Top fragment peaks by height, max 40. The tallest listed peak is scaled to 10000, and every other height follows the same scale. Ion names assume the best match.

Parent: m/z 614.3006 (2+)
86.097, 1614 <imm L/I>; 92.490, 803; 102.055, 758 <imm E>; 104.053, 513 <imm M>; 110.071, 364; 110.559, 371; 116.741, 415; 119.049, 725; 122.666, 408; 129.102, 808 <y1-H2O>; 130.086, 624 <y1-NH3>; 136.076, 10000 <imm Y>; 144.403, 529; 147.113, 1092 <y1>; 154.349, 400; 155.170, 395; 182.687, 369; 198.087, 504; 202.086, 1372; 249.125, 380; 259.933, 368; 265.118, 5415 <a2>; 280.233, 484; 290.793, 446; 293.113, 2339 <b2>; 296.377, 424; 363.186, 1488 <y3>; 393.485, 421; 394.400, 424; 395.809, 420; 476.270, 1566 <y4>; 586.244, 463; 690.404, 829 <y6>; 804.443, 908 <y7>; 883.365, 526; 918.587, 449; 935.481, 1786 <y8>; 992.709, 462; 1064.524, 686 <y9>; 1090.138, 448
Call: YEMNTLLSEK
Reliability: near certain
Modified residues: none | Backbone bonds with an ion: 7 of 9 | Precursor neutral mass: 1226.587 Da

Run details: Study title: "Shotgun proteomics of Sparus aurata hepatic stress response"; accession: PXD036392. Species sampled: Sparus aurata. Protein digestion was performed with trypsin. Source instrument: Q Exactive.